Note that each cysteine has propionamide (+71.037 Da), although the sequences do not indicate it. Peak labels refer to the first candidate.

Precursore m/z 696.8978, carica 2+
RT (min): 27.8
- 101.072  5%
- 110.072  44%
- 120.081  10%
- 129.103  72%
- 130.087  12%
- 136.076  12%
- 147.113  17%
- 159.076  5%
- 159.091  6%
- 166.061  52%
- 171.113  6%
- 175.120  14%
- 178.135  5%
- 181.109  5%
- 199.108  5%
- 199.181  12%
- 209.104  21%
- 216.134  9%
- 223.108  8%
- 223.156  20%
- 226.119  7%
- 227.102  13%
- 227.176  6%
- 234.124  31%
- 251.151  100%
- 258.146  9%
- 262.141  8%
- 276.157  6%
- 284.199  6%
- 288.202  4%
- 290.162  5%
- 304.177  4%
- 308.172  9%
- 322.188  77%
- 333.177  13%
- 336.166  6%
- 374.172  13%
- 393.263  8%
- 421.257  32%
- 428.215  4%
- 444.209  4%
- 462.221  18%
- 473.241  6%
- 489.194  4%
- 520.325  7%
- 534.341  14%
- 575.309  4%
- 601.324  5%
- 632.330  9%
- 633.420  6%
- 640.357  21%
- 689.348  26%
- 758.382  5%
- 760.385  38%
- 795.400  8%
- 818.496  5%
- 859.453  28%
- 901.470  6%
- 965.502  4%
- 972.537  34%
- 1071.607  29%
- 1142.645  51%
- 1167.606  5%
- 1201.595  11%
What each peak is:
110.07  imm H
129.10  y1-H2O
130.09  y1-NH3
147.11  y1
171.11  AV internal
181.11  HA-CO internal
209.10  HA internal
223.16  a2
251.15  b2
262.14  y2
284.20  AVL internal
304.18  b3-H2O
308.17  HAV internal
322.19  b3
333.18  y3
393.26  a4
421.26  b4
444.21  y4-H2O
462.22  y4
534.34  b5
575.31  y5
632.33  y6
640.36  y13(2+)
689.35  y7
760.39  y8
818.50  b9
859.45  y9
972.54  y10
1071.61  y11
1142.65  y12
Call: IHAVLVAGGIEADK
Estimated probability: 99%
Modifications: none | Elemental formula: C62H105N17O19 | Calculated mass: 1391.7773 Da | Precursor mass error: +2.7 ppm | Cleavages seen: 13 of 13 | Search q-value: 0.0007 | Residues the ladder does not order: none

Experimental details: Proteins were digested with trypsin. Instrument for these spectra: Q Exactive.